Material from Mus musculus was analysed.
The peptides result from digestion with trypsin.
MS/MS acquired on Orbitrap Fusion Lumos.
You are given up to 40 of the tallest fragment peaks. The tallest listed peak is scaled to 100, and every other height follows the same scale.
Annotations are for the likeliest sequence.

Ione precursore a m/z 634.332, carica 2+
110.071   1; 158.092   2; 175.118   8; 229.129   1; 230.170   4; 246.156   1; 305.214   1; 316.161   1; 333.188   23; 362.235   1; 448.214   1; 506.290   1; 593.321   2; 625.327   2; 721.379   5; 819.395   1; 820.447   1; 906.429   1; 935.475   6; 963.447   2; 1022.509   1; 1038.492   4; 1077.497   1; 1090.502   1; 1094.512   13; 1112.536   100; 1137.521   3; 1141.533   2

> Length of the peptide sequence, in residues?
Length: 10 residues.

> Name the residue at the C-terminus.
Arginine, i.e. R.

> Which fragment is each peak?
ion	m/z
y1 +R	175.118
y2 +A	246.156
y3 +S	333.188
y4 +D	448.214
y8	819.395
y9 +S	906.429
b1 +[+304.2071]-G	362.235
b3 +SG	506.290
b4 +S	593.321
b5 +Q	721.379
b6 +V	820.447
b7 +D	935.475
b8 +S	1022.509
y1-NH3	158.092
y2-NH3	229.129
y3-NH3	316.161
precursor-H2O^2+	625.327
whole tag	305.214

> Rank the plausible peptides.
[+304.2071]-GSGSQVDSAR, probability 0.99

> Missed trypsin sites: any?
The peptide contains none.